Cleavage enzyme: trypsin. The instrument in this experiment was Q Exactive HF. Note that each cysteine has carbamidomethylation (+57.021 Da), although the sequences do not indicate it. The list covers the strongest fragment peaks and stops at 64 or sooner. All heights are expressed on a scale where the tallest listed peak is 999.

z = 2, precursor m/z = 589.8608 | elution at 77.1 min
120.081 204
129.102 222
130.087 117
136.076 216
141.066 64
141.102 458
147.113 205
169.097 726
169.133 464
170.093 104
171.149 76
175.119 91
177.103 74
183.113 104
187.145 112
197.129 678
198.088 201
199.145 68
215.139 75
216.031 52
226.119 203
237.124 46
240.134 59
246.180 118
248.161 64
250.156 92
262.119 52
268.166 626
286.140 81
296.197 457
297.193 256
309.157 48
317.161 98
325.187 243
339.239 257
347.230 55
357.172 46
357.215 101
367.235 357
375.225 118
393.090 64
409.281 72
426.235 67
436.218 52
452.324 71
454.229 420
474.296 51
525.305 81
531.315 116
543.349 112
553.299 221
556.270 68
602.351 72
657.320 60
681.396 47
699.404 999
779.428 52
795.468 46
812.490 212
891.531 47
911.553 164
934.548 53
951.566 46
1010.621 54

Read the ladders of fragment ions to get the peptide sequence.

The neutral mass calculated from the precursor m/z 589.8608 and charge 2+ is 1177.707 Da.

From a start of water plus a proton (19.018), the y ions read from the C-terminal end:
y1 147.113: +128.095 = K
y2 246.180: +99.067 = V
y3 375.225: +129.045 = E
y4 474.296: +99.071 = V
y5 531.315: +57.019 = G
y6 602.351: +71.036 = A
y7 699.404: +97.053 = P
y8 812.490: +113.086 = L/I
y9 911.553: +99.063 = V
y10 1010.621: +99.068 = V
Last y ion to MH+: 168.09 = maybe A + P; order not shown

With a proton (1.007) as the starting point, the b ladder from the N-terminus reads:
b2 169.097: +168.090 = maybe A + P; order not shown
b3 268.166: +99.069 = V
b4 367.235: +99.069 = V

That gives [168.090 Da]VVLPAGVEVK; these steps do not settle the rest. Mass does not tell L from I, so L stands for either.

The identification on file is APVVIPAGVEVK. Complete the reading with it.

168.090: AP, 168.090 by calculation
Calculated mass 1177.707 Da; observed 1177.707 Da.

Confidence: very strong
What each peak is: {"147.11": "y1", "246.18": "y2", "375.23": "y3", "474.30": "y4", "531.32": "y5", "602.35": "y6", "699.40": "y7", "812.49": "y8", "911.55": "y9", "1010.62": "y10", "169.10": "b2", "268.17": "b3", "367.24": "b4", "129.10": "y1-H2O", "130.09": "y1-NH3", "357.22": "y3-H2O", "681.40": "y7-H2O", "795.47": "y8-NH3", "250.16": "b3-H2O", "141.10": "a2", "339.24": "a4", "169.13": "PV-CO internal", "171.15": "VV-CO internal", "197.13": "PV internal", "199.15": "VV internal", "226.12": "PAG internal", "286.14": "GVE internal", "296.20": "PVV internal", "325.19": "PAGV internal", "409.28": "PVVI internal", "454.23": "PAGVE internal", "553.30": "PAGVEV internal"}